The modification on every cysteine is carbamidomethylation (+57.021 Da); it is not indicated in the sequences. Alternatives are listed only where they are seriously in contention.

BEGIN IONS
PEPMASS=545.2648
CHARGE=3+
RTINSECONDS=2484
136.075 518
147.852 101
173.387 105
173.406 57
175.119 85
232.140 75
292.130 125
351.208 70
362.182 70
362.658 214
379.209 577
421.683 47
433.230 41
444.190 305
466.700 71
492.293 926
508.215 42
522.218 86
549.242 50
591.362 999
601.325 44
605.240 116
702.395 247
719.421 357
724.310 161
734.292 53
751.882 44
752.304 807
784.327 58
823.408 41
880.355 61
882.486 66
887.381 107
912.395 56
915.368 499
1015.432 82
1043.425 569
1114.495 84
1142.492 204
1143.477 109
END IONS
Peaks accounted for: 175.12 y1 +R; 232.14 y2 +G; 379.21 y3 +F; 492.29 y4 +I; 591.36 y5 +V; 719.42 y6 +Q; 882.49 y7 +Y; 605.24 b5; 752.30 b6 +F; 915.37 b7 +Y; 1043.43 b8 +Q; 522.22 b8(2+); 1142.49 b9 +V; 362.18 y3-17; 702.40 y6-17; 433.23 y7-17(2+); 734.29 b6-18; 724.31 a6; 1015.43 a8; 1114.50 a9; 292.13 int YQ; 136.08 Imm-Y
Candidate: MDRDSFYQVIFGR
Probability correct: 0.99
Modifications: none
Formula: C73H108N20O21S
Monoisotopic mass: 1632.7719 Da
Precursor mass error: +0.4 ppm
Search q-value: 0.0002
Source protein: 5,6-dimethylbenzimidazole synthase (bluB, A0A0D8FWG3)
Residues: 1-13
Species: Ferrimicrobium acidiphilum
Precursor neutral mass: 1632.773 Da

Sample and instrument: Sample organism: Ferrimicrobium acidiphilum DSM 19497. Conditions of this sample: run type: fraction series; strain: DSM 19497; material: cells; fraction: basic reverse phase fraction 03. The digestion used trypsin. Precursors were fragmented using HCD; instrument: Orbitrap Fusion.